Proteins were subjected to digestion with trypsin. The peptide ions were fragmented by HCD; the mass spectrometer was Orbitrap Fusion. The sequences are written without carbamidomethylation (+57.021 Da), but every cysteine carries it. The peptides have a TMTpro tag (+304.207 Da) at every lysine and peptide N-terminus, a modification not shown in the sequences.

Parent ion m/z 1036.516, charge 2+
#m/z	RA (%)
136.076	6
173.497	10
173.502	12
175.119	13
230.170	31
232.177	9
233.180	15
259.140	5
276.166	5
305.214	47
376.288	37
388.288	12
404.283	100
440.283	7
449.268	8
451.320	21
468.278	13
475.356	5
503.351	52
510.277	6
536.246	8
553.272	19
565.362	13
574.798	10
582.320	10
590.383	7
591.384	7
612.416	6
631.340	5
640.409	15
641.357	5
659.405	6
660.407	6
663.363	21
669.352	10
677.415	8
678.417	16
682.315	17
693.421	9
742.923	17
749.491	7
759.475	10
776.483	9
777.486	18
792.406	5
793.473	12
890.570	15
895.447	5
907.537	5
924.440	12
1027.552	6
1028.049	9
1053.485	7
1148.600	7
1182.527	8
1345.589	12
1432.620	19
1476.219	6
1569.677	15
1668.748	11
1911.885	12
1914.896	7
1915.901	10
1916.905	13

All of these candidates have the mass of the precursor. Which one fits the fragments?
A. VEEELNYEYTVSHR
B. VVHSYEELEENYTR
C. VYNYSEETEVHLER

Option: B; peptide: VVHSYEELEENYTR.

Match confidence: firm
Peak labels:
- 175.119: y1
- 276.166: y2
- 553.272: y4
- 682.315: y5
- 924.440: y7
- 1053.485: y8
- 1182.527: y9
- 1345.589: y10
- 1432.620: y11
- 1569.677: y12
- 1668.748: y13
- 404.283: b1
- 503.351: b2
- 640.409: b3
- 1148.600: b7
- 574.798: b7^2
- 631.340: b8^2
- 259.140: y2-17
- 536.246: y4-17
- 376.288: a1
- 475.356: a2
- 612.416: a3
- 136.076: immonium Y
- 305.214: whole tag